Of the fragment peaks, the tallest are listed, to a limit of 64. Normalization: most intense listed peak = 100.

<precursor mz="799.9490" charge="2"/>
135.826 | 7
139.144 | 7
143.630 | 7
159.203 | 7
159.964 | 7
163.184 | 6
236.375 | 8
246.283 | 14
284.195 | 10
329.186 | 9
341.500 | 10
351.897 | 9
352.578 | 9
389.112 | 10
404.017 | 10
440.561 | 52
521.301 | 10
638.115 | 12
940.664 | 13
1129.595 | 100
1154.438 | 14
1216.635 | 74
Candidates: {"IGLVSPQQISAWATK": "60%", "something else": "40%"}
Assigned peaks: 1129.60 y10, 1216.64 y11, 284.20 b3

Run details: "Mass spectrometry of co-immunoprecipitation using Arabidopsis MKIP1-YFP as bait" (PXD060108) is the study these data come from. Sample from Arabidopsis thaliana. Recorded for this sample: strain: Col-0; extract: anti-YFP co-immunoprecipitate. Digestion enzyme: trypsin. Source instrument: Q Exactive. Fragments with a clear isotope pattern were recalculated as singly charged ions.